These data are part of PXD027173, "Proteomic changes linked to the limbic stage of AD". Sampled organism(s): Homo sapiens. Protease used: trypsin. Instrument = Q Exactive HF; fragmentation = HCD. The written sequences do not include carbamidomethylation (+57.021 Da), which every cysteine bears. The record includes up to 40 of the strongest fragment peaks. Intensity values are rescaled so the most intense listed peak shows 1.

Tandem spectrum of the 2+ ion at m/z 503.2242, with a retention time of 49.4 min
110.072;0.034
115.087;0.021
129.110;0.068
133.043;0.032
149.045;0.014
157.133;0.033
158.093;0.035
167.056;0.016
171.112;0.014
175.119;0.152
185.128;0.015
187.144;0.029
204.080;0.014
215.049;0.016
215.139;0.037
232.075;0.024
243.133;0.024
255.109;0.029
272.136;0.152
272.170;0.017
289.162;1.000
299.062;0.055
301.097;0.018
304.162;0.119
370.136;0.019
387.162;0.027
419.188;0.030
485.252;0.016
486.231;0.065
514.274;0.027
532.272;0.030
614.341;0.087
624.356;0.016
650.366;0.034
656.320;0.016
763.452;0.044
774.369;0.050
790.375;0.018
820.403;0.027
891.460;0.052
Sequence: ACCPGWVR
Estimated probability: 55%
Neutral mass: 1004.434 Da
Assigned peaks:
mz,ion
133.04,imm. C(cam)
158.09,y1-NH3
175.12,y1
204.08,a2
232.08,b2
614.34,y5
774.37,y6